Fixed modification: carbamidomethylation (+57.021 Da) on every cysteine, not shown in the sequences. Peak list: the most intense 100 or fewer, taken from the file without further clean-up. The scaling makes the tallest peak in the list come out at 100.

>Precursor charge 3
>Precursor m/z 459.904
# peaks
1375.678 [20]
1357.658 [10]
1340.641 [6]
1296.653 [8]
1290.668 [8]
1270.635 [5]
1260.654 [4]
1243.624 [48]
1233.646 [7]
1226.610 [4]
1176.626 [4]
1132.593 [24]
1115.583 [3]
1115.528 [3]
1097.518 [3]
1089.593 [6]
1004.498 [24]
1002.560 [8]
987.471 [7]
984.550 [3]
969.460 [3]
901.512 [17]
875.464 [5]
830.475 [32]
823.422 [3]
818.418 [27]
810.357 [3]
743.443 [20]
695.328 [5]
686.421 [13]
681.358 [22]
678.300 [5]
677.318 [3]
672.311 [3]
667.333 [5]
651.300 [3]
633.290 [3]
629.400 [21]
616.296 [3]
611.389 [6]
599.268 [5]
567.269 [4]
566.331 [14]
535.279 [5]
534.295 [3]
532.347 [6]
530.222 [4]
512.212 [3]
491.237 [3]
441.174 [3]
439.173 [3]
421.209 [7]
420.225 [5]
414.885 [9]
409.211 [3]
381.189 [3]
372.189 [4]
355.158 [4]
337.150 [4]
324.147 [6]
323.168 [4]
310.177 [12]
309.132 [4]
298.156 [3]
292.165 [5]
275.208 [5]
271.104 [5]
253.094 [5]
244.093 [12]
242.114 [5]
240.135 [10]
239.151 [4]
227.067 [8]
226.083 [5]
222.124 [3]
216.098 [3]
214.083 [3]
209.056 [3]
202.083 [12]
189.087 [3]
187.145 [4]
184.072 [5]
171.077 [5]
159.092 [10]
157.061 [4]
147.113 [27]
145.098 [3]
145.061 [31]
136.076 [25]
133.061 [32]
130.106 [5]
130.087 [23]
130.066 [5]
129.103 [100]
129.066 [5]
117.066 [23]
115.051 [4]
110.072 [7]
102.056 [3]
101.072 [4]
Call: SGGSSTASGGPGSLKK [99%]
Chemical formula: C55H96N18O23
Theoretical neutral mass: 1376.6896 Da
Backbone bonds with an ion: 13 of 15
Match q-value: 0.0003
Source protein: Splicing factor, arginine/serine-rich 19 (Scaf1, Q5U4C3)
Residues: 876-891
Organism: Mus musculus
Observed mass: 1376.690 Da
Fragment matches:
129.103	y1-H2O
830.475	y9
145.061	b2
147.113	y1
117.066	a2
130.087	y1-NH3
629.400	y6
743.443	y8
901.512	y10
686.421	y7
202.083	b3
1290.668	y15
1002.560	y11
1233.646	y14
1089.593	y12
532.347	y5
611.389	y6-H2O
242.114	internal PGS
275.208	y2
130.106	y1-H2O M+1
271.104	b4-H2O
184.072	b3-H2O
530.222	b7-H2O
1176.626	y13
616.296	b15 2+
216.098	internal ASG
984.550	y11-H2O

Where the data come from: The sample was taken from Mus musculus. Digestion enzyme: trypsin. Source instrument: Q Exactive HF. Note that fragments of known charge are reported as if singly charged.